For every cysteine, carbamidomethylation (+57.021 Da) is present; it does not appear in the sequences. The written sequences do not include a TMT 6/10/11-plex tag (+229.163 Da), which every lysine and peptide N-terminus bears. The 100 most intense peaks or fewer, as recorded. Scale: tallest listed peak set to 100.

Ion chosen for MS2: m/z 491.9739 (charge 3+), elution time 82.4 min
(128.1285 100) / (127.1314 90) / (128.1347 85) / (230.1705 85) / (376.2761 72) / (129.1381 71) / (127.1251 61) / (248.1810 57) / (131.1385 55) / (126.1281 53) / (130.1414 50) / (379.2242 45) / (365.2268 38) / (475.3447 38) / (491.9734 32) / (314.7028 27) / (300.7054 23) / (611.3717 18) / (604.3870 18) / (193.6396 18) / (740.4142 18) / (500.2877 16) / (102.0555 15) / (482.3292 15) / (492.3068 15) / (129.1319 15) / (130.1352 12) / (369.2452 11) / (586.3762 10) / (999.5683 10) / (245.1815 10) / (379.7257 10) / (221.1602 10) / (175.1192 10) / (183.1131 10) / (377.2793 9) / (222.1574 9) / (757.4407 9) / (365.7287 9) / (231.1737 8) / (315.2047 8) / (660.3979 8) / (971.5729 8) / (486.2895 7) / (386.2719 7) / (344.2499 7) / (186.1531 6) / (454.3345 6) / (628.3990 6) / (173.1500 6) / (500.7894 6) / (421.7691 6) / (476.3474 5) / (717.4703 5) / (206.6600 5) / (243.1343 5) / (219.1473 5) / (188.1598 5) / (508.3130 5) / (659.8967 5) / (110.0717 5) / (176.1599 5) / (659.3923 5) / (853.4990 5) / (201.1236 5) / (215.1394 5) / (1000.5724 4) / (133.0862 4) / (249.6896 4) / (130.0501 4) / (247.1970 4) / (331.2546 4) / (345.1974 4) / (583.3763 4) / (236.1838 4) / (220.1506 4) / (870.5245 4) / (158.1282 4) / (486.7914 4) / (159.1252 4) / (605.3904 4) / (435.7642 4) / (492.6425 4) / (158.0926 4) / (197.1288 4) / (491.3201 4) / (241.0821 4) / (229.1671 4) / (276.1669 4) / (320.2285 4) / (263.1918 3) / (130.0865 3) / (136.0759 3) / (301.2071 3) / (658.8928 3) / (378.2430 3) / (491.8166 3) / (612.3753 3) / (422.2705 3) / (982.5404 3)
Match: RIEEIEVK - 99%
Modifications: only the fixed ones | Error: +2.1 ppm | Matched intensity: 76% | Cleavages seen: 6 of 7 | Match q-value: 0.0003 | Species: Emiliania huxleyi | Precursor neutral mass: 1472.900 Da
Marked peaks: 102.06 is Imm-E, 126.13 is reporter ion, 127.13 is reporter ion, 127.13 is reporter ion, 128.13 is reporter ion, 128.13 is reporter ion, 129.13 is reporter ion, 129.14 is reporter ion, 130.14 is reporter ion, 130.14 is reporter ion, 131.14 is reporter ion, 193.64 is b(1)^2+, 215.14 is int IE-28, 230.17 is intact tag, 231.17 is intact tag iso1, 243.13 is int IE, 314.70 is b(3)^2+, 315.20 is b(3)^2+ iso1, 376.28 is y(1), 377.28 is y(1) iso1, 379.22 is b(4)^2+, 379.73 is b(4)^2+ iso1, 386.27 is b(1), 435.76 is b(5)^2+, 475.34 is y(2), 476.35 is y(2) iso1, 482.33 is b(2)-17, 491.97 is parent^3+, 492.31 is parent^3+ iso1, 492.64 is parent^3+ iso2, 500.29 is b(6)^2+, 500.79 is b(6)^2+ iso1, 586.38 is y(3)-18, 604.39 is y(3), 605.39 is y(3) iso1, 611.37 is b(3)-17, 612.38 is b(3)-17 iso1, 628.40 is b(3), 717.47 is y(4), 740.41 is b(4)-17, 757.44 is b(4), 853.50 is b(5)-17, 870.52 is b(5), 971.57 is a(6), 982.54 is b(6)-17, 999.57 is b(6), 1000.57 is b(6) iso1

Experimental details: Sample organism: Emiliania huxleyi. Digest: trypsin. Spectra were acquired by HCD fragmentation; the instrument was Q Exactive HF.